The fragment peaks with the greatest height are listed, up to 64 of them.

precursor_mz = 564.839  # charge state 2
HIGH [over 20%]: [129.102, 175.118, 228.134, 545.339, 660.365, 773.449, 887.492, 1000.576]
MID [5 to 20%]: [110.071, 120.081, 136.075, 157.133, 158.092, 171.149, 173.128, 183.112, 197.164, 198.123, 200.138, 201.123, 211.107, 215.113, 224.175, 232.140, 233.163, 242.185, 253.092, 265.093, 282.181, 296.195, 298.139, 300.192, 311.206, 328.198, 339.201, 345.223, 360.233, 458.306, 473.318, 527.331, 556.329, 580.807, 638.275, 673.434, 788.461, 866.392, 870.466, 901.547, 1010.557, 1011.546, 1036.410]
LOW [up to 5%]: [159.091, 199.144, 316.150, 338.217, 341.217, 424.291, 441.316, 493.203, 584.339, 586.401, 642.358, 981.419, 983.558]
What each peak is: 887.49 y8, 545.34 y5, 1000.58 y9, 660.37 y6, 228.13 internal LN, 773.45 y7, 175.12 y1, 870.47 y8-17, 232.14 y2, 345.22 y3, 200.14 internal LN-28, 201.12 internal SI, 224.18 b2-18, 173.13 internal SI-28, 556.33 precursor-17^2+, 183.11 internal SI-18, 339.20 b3-17, 242.19 b2, 458.31 y4, 158.09 y1-17, 527.33 y5-18, 298.14 internal LDS-18, 328.20 y3-17, 215.11 y2-17, 983.56 y9-17, 642.36 y6-18, 341.22 internal LNL, 584.34 b5, 316.15 internal LDS, 338.22 b3-18
ID: KLNLDSIIGR
Certainty: near certain
Mods: none; Molecular formula: C49H89N15O15; Calculated mass: 1127.6663 Da; Cleavages seen: 9 of 9; Neutral mass: 1127.663 Da

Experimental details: Biological source: Homo sapiens. Fragmentation | HCD.